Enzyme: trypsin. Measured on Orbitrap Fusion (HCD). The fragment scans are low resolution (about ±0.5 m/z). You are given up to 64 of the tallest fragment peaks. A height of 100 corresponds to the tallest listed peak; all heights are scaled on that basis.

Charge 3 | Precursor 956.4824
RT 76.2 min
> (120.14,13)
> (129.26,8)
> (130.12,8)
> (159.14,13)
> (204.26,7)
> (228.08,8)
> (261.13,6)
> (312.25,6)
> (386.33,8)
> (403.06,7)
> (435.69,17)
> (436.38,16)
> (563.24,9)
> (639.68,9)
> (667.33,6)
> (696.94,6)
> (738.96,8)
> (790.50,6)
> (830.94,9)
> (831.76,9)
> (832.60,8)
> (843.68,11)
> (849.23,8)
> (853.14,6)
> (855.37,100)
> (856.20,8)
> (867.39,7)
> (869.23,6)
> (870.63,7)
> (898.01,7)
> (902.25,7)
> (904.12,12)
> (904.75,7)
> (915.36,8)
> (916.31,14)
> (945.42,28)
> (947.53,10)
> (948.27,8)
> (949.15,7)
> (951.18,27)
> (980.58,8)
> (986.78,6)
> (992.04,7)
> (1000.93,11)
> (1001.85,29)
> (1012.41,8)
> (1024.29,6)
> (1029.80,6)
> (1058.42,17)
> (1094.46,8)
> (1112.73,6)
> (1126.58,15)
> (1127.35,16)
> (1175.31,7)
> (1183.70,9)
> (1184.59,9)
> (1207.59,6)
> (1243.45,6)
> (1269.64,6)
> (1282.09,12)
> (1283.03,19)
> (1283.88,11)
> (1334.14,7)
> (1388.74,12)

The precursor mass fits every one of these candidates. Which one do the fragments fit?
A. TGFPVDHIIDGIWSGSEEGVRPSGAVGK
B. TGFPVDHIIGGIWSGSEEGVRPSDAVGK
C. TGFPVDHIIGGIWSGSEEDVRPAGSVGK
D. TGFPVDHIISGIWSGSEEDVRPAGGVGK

The answer is C. b and y ions matched to peaks: 14 for A, 15 for B, 20 for C and 10 for D.

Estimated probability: 0.99
Identified fragments: 204.26 -> y2+ +GK | 386.33 -> y8++ | 870.63 -> y9+ +V | 435.69 -> y9++ | 1243.45 -> y12+ +EED | 830.94 -> y16++ | 916.31 -> y18++ +GI | 1000.93 -> y20++ +IG | 1183.70 -> y23++ +DHI | 1282.09 -> y25++ +PV | 904.12 -> y26+++ +F | 403.06 -> b4+ | 867.39 -> b8+ | 980.58 -> b9+ +I | 1094.46 -> b11+ +GG | 1207.59 -> b12+ +I | 1127.35 -> b21++ | 1283.03 -> b25++ | 130.12 -> y1-NH3+ | 992.04 -> y20-H2O++ | 120.14 -> imm(F)